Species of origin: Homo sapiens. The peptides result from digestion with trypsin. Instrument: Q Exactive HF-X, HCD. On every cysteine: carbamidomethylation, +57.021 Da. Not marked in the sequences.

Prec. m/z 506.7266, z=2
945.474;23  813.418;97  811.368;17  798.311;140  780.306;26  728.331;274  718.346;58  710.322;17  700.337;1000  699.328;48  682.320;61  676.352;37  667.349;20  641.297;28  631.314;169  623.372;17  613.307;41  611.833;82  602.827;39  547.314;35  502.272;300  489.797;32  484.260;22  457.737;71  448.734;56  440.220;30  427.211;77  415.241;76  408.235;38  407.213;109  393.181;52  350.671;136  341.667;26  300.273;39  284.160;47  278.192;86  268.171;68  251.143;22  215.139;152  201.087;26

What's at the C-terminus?
Arginine, written R.

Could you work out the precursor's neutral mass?
1011.439 Da; that is (m/z − 1.00728) times 2.

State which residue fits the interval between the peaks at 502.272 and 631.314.
They sit 129.042 apart, and that matches glutamate (E) (residue mass 129.043).

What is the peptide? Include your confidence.
TLS(+79.97)ESFSR(+6.02), 99%

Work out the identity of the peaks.
* 268.171 = y2+
* 415.241 = y3+
* 502.272 = y4+
* 631.314 = y5+
* 798.311 = y6+
* 215.139 = b2+
* 251.143 = y2-NH3+
* 484.260 = y4-H2O+
* 613.307 = y5-H2O+
* 700.337 = y6-H3PO4+
* 780.306 = y6-H2O+
* 350.671 = y6-H3PO4++
* 813.418 = y7-H3PO4+
* 407.213 = y7-H3PO4++
* 284.160 = b3-H3PO4+
* 457.737 = prec-H3PO4++

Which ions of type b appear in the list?
b2.

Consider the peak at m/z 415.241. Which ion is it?
For m/z 415.241, the assignment is y3+: the last 3 residues (FSR), charge 1+.

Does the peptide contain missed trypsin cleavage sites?
Zero.

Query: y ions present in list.
y2, y3, y4, y5 and y6.